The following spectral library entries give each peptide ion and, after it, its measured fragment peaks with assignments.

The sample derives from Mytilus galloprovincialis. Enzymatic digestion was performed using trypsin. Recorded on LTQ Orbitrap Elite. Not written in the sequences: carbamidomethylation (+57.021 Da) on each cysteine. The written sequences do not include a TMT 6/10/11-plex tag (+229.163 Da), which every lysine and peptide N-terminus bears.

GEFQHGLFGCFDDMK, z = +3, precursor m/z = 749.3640
[101.071,0.04] (immonium Q); [110.071,0.79] (immonium H); [120.081,0.17] (immonium F); [142.861,0.02]; [164.175,0.02]
[167.093,0.03] (internal HG-CO); [188.159,0.02]; [195.088,0.07] (internal HG); [218.059,0.04] (internal GC); [221.102,0.03]
[230.170,0.31] (tag ion); [248.180,0.05]; [253.241,0.49]; [255.247,0.02]; [257.255,0.57]
[259.261,0.04]; [259.274,0.73]; [285.206,0.02]; [291.500,0.02]; [317.199,0.02]
[343.253,0.03]; [359.212,0.02]; [376.276,0.15] (y1); [388.239,0.05] (a2); [416.234,0.20] (b2)
[422.868,0.02]; [442.322,0.03]; [503.763,0.03]; [506.310,0.02]; [507.317,0.21] (y2)
[535.306,0.07] (a3); [542.501,0.02]; [562.467,0.02]; [563.302,0.33] (b3); [573.306,0.04] (b8^2)
[576.250,0.02]; [580.331,0.14]; [603.625,0.02]; [614.701,0.02]; [622.342,0.15] (y3)
[663.366,0.26] (a4); [690.354,0.03]; [691.361,1.00] (b4); [737.368,0.17] (y4); [828.417,0.04] (b5)
[858.552,0.05]; [884.441,0.15] (y5); [970.523,0.04] (a7); [998.519,0.05] (b7); [1044.461,0.05] (y6)
[1101.496,0.18] (y7); [1115.661,0.03]; [1248.549,0.13] (y8); [1331.854,0.03]; [1338.016,0.04]
[1356.177,0.04]; [1362.628,0.04] (b10); [1368.336,0.03]; [1403.406,0.03]; [1521.828,0.03]
[1734.093,0.04]; [1779.162,0.04]; [1873.256,0.04]; [1942.421,0.05]
P(correct): 99%

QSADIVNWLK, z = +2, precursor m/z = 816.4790
[159.091,0.09] (immonium W); [173.150,0.04]; [176.160,0.03]; [186.153,0.03]; [188.160,0.07]
[214.119,0.02] (internal VN); [230.170,0.54] (tag ion); [248.181,0.04]; [253.241,0.65]; [257.255,0.78]
[259.274,0.82]; [274.103,0.03] (internal SAD); [313.244,0.02]; [330.233,0.13] (a1); [332.233,0.02]
[349.305,0.05]; [358.229,0.17] (b1); [376.275,0.27] (y1); [417.266,0.03] (a2); [488.303,0.04] (a3)
[489.359,0.20] (y2); [498.292,0.02] (b3-H2O); [516.297,0.06] (b3); [547.264,0.03]; [630.324,0.04]
[631.324,1.00] (b4); [675.439,0.13] (y3); [689.254,0.03]; [716.417,0.03] (a5); [727.379,0.04] (b5-NH3)
[743.405,0.02]; [744.409,0.40] (b5); [767.209,0.02]; [772.453,0.04] (y4-NH3); [789.482,0.27] (y4)
[792.243,0.02]; [843.476,0.42] (b6); [888.550,0.13] (y5); [912.492,0.03]; [929.523,0.05] (a7)
[949.315,0.03]; [957.520,0.40] (b7); [1001.634,0.12] (y6); [1043.494,0.02]; [1077.943,0.02]
[1080.592,0.03]; [1115.604,0.07] (a8); [1142.597,0.02]; [1143.591,0.10] (b8); [1242.358,0.02]
[1256.676,0.07] (b9); [1260.774,0.02]; [1274.725,0.12] (y9); [1398.518,0.03]; [1402.779,0.04]
[1411.743,0.02]; [1451.173,0.03]; [1457.806,0.08]; [1473.818,0.06]; [1474.826,0.35]
[1476.813,0.09]; [1477.841,0.10]; [1488.566,0.03]; [1570.076,0.03]
P(correct): 99%

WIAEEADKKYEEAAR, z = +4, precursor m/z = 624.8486
[102.286,0.04]; [103.261,0.03]; [105.942,0.03]; [110.071,0.06]; [132.141,0.04]
[149.333,0.03]; [155.058,0.03]; [157.236,0.03]; [159.091,0.09] (immonium W); [170.928,0.03]
[175.119,0.19] (y1); [180.469,0.04]; [183.140,0.03]; [185.231,0.03]; [188.160,0.05]
[194.984,0.04]; [199.938,0.03]; [216.082,0.03]; [218.918,0.03]; [229.097,0.05]
[230.170,0.38] (tag ion); [239.067,0.03]; [249.781,0.03]; [253.241,0.76]; [255.248,0.05]
[257.255,0.86]; [261.268,1.00]; [272.176,0.03]; [280.063,0.03]; [296.098,0.04]
[308.816,0.04]; [313.570,0.04]; [317.194,0.09] (y3); [376.277,0.05]; [388.255,0.08] (a1)
[416.250,0.09] (b1); [446.236,0.06] (y4); [449.492,0.04]; [455.110,0.04]; [529.332,0.08] (b2)
[586.895,0.05]; [600.368,0.08] (b3); [643.660,0.05]; [650.675,0.05]; [661.189,0.05]
[691.417,0.04]; [722.044,0.05]; [729.411,0.07] (b4); [738.339,0.07] (y6); [749.947,0.05]
[751.939,0.05]; [858.455,0.06] (b5); [871.298,0.05]; [899.815,0.07]; [958.144,0.06]
[1022.517,0.05]; [1044.514,0.10] (b7); [1123.062,0.06]; [1276.328,0.06]; [1416.810,0.07]
[1450.722,0.08]; [1592.089,0.07]; [1597.290,0.07]; [1691.061,0.07]
P(correct): 99%

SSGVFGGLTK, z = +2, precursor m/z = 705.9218
[110.071,0.10]; [120.081,0.03] (immonium F); [136.076,0.04]; [158.137,0.02]; [173.129,0.02]
[173.150,0.03]; [175.120,0.03]; [186.154,0.03]; [188.160,0.07]; [230.170,0.54] (tag ion)
[248.182,0.04]; [253.242,0.90]; [255.250,0.05]; [255.261,0.85]; [259.275,1.00]
[289.207,0.06] (a1); [302.679,0.02]; [317.203,0.10] (b1); [351.312,0.04]; [376.241,0.02] (a2)
[376.276,0.18] (y1); [404.236,0.03] (b2); [433.260,0.02] (a3); [461.256,0.15] (b3); [477.324,0.12] (y2)
[490.327,0.02]; [532.330,0.18] (a4); [560.325,0.18] (b4); [574.015,0.02]; [582.893,0.02]
[590.409,0.05] (y3); [647.427,0.06] (y4); [679.398,0.09]; [687.586,0.02]; [729.353,0.02]
[752.757,0.02]; [764.414,0.06] (b6); [766.184,0.02]; [768.393,0.02]; [770.244,0.02]
[793.442,0.02] (a7); [821.434,0.13] (b7); [826.299,0.02]; [841.831,0.02]; [851.520,0.20] (y6)
[906.526,0.07] (a8); [934.518,0.08] (b8); [937.516,0.02]; [947.434,0.02]; [950.585,0.02] (y7)
[975.090,0.02]; [1007.606,0.05] (y8); [1016.183,0.02]; [1035.563,0.07] (b9); [1053.571,0.03]
[1054.764,0.02]; [1094.634,0.08] (y9); [1181.674,0.12]; [1237.704,0.03]; [1252.710,0.15]
[1253.710,0.57]; [1256.718,0.19]; [1294.750,0.02]; [1410.829,0.07] (parent)
P(correct): 99%